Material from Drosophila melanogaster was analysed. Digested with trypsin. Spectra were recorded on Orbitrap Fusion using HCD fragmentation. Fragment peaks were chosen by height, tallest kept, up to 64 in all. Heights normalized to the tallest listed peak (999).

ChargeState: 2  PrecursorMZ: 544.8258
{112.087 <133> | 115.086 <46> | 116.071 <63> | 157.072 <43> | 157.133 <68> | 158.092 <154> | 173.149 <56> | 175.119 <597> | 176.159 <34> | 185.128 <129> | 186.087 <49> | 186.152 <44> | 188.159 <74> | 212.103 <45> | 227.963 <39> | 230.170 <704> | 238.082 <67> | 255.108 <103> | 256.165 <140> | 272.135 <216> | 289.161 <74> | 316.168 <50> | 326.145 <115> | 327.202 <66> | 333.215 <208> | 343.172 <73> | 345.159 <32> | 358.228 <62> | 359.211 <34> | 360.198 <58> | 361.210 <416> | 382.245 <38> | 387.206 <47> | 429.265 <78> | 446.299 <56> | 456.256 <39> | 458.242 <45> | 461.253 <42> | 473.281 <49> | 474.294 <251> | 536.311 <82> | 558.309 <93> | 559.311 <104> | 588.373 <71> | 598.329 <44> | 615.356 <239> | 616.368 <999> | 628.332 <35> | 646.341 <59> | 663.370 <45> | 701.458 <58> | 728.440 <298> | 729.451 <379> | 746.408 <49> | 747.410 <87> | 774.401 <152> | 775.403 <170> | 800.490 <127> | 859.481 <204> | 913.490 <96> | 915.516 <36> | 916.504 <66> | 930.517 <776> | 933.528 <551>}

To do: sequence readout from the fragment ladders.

Precursor record: m/z 544.8258 | charge 2+ | neutral mass 1087.637 Da.

y series read C-terminus first; origin at water plus a proton (19.018):
y1 175.119: +156.101 = R
y2 289.161: +114.042 = N
y3 360.198: +71.037 = A
y4 473.281: +113.083 = L/I
y6 615.356: +142.075 = a mass that would fit A + A
y7 728.440: +113.084 = L/I
From the final y ion to the whole peptide (MH+): 360.20 = M with the terminal +229.16

b series read N-terminus first; origin at a proton (1.007):
b1 361.210: +360.203 = M with the terminal +229.16
b2 474.294: +113.084 = L/I
b4 616.368: +142.074 = a mass that would fit A + A
b5 729.451: +113.083 = L/I
b6 800.490: +71.039 = A
Gap from the last b ion to MH+ - H2O: 270.14 = a gap consistent with N + R

Putting the steps together: [TMT6plex]-ML{142.074}LANR. This is not a full sequence. Each L may be isoleucine.

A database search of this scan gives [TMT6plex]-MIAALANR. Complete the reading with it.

142.074 Da is AA, whose residues add up to 142.074.
Total: 1087.637 Da calculated, 1087.637 Da from the precursor.

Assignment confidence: near certain
Peak labels: [(112.087, "immonium R-NH3"), (157.133, "int(IA-CO)"), (158.092, "y1-NH3"), (175.119, "y1"), (185.128, "int(IA)"), (186.087, "int(AN)"), (230.170, "whole tag"), (256.165, "int(IAA)"), (272.135, "y2-NH3"), (289.161, "y2"), (327.202, "int(AALA)"), (333.215, "a1"), (343.172, "y3-NH3"), (360.198, "y3"), (361.210, "b1"), (446.299, "a2"), (456.256, "y4-NH3"), (473.281, "y4"), (474.294, "b2"), (536.311, "p-NH3++"), (588.373, "a4"), (598.329, "y6-NH3"), (615.356, "y6"), (616.368, "b4"), (701.458, "a5"), (728.440, "y7"), (729.451, "b5"), (800.490, "b6")]